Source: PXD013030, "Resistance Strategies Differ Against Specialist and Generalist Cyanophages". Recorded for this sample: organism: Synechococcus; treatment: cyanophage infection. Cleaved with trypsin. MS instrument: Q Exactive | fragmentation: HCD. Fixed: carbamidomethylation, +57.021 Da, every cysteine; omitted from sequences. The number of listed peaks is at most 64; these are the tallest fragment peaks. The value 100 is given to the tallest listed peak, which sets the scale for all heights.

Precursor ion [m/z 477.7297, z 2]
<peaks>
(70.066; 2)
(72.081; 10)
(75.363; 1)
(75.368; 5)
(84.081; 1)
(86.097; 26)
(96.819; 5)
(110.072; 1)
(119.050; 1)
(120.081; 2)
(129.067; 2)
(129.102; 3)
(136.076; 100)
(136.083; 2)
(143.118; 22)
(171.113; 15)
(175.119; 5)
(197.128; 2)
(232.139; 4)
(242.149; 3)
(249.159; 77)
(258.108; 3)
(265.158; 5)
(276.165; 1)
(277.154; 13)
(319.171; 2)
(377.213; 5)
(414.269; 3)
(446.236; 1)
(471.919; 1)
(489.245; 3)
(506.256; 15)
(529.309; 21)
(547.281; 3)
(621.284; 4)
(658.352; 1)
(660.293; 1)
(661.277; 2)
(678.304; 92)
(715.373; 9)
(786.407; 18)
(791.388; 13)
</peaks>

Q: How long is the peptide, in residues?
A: 8 residues in total.

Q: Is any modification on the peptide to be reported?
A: Modifications to report: none.

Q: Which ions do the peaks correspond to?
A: Y immonium at 136.076, y6 at 678.304, a2 at 249.159, L/I immonium at 86.097, internal LG-CO at 143.118, y4 at 506.256, internal LG at 171.113, y7 at 791.388, b2 at 277.154, y1 at 175.119, y3 at 377.213, y5 at 621.284, b6-H2O at 661.277, y2 at 276.165, y6-H2O at 660.293

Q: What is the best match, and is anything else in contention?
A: YLGDETTR, very high, 99%

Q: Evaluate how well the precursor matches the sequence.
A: Since the calculated m/z is 477.7300, the error works out to -0.6 ppm.

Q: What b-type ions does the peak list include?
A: b2.

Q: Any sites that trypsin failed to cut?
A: Count: 0.